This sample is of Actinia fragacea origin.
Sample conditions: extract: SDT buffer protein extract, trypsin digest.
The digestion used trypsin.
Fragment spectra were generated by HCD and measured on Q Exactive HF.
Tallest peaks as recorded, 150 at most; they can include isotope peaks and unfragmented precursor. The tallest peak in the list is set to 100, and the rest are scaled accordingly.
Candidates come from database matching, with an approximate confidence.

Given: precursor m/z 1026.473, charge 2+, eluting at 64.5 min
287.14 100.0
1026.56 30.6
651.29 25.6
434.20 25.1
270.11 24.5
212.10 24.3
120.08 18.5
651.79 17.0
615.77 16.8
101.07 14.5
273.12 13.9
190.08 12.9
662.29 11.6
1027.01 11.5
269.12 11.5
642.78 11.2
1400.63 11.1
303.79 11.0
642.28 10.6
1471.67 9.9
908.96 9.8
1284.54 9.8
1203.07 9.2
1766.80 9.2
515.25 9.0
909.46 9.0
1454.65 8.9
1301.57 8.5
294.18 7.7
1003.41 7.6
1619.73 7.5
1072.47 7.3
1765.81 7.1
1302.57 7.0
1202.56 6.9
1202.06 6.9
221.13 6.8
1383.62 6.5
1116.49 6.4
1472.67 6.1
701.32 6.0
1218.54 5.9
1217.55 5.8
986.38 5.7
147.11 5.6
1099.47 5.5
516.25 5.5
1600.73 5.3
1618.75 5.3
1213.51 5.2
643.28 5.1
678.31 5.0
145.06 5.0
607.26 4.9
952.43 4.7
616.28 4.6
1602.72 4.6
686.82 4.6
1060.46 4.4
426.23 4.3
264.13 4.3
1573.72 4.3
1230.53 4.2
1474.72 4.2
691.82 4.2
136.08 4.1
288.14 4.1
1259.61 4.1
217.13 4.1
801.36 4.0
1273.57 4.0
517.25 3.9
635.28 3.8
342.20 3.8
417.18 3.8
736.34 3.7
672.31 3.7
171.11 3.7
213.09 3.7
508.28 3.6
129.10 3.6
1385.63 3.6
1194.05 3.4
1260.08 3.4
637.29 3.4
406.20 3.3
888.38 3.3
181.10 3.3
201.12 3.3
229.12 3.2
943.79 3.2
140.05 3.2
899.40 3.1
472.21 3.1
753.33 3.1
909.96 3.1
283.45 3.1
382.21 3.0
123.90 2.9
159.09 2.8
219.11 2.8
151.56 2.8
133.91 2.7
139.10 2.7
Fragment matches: 101.07 (a1+), 120.08 (Imm-F), 171.11 (int(AV)), 190.08 (y2+), 201.12 (int(DI-CO)), 212.10 (b2-H2O+), 213.09 (b2-NH3+), 219.11 (int(AF)), 229.12 (int(DI)), 269.12 (y3-H2O+), 270.11 (y3-NH3+), 287.14 (y3+), 288.14 (y3+ iso1), 417.18 (y4-NH3+), 434.20 (y4+), 607.26 (b11-NH3++), 615.77 (b11++), 616.28 (b11++ iso1), 635.28 (y6-NH3+), 642.28 (b12-H2O++), 642.78 (b12-NH3++), 643.28 (b12-NH3++ iso1), 651.29 (b12++), 651.79 (b12++ iso1), 672.31 (b6+), 691.82 (b13-H2O++), 736.34 (b14++), 801.36 (b7+), 888.38 (b8+), 986.38 (b9-NH3+), 1003.41 (b9+), 1099.47 (b10-NH3+), 1116.49 (b10+), 1213.51 (b11-NH3+), 1230.53 (b11+), 1273.57 (a12+), 1284.54 (b12-NH3+), 1301.57 (b12+), 1302.57 (b12+ iso1), 1383.62 (b13-NH3+), 1400.63 (b13+), 1454.65 (b14-NH3+), 1471.67 (b14+), 1472.67 (b14+ iso1), 1600.73 (b15-H2O+), 1618.75 (b15+), 1765.81 (b16+), 1766.80 (b16+ iso1)
Sequences that fit:
#1 QTFTGHESDINAVAFFPNG - 99%
Chemical formula: C92H130N24O30
Share of listed intensity explained: 61%
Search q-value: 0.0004
Source protein: Guanine nucleotide-binding protein subunit beta-1 (LOC116297525, A0A6P8I946)
Neutral mass: 2050.931 Da
Peptide ends: one end was not made by the enzyme